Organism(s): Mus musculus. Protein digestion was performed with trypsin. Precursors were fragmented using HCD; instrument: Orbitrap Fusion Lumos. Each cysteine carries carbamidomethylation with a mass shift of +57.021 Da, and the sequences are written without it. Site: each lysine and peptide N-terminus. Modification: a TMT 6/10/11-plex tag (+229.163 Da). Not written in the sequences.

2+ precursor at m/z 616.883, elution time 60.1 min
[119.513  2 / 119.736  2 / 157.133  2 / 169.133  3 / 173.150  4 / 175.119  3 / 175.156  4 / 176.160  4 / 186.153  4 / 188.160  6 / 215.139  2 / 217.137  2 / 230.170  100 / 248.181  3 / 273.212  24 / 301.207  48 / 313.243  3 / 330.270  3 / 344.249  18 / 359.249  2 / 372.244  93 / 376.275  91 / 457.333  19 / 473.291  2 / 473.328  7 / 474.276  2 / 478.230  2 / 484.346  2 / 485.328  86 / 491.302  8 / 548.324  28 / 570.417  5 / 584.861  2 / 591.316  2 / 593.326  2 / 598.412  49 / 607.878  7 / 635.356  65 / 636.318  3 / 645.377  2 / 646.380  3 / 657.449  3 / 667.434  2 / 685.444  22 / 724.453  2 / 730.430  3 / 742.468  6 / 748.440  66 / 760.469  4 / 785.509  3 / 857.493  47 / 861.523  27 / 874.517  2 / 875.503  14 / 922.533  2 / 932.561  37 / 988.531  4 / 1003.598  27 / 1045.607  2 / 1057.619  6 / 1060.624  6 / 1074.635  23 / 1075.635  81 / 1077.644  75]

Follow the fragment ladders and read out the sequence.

Precursor: m/z 616.883; charge: 2+; neutral mass: 1231.751 Da.

y fragments, read from the C-terminus, starting with one water and one proton (19.018):
y1 376.275: +357.257 = K(+229.16)
y2 491.302: +115.027 = D
y3 548.324: +57.022 = G
y4 635.356: +87.032 = S
y5 748.440: +113.084 = L/I
y6 861.523: +113.083 = L/I
y7 932.561: +71.038 = A
Step from the last y ion to MH+: 300.20 = A with the terminal +229.16

b series | from N-terminus | start H+ (1.007):
b1 301.207: +300.200 = A with the terminal +229.16
b2 372.244: +71.037 = A
b3 485.328: +113.084 = L/I
b4 598.412: +113.084 = L/I
b5 685.444: +87.032 = S
b6 742.468: +57.024 = G
b7 857.493: +115.025 = D
The gap from the last b ion to the whole peptide (MH+, less water) is 357.26, which corresponds to K(+229.16)

Peptide matched to the spectrum: AAILSGDK, computed mass 1231.754 Da. The ladders do not distinguish L from I.

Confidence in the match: very high
Identified fragments: {"230.170": "tag ion", "273.212": "a1", "301.207": "b1", "344.249": "a2", "359.249": "y1-NH3", "372.244": "b2", "376.275": "y1", "457.333": "a3", "473.291": "y2-H2O", "474.276": "y2-NH3", "485.328": "b3", "491.302": "y2", "548.324": "y3", "570.417": "a4", "598.412": "b4", "607.878": "precursor-H2O 2+", "635.356": "y4", "657.449": "a5", "667.434": "b5-H2O", "685.444": "b5", "724.453": "b6-H2O", "730.430": "y5-H2O", "742.468": "b6", "748.440": "y5", "857.493": "b7", "861.523": "y6", "932.561": "y7"}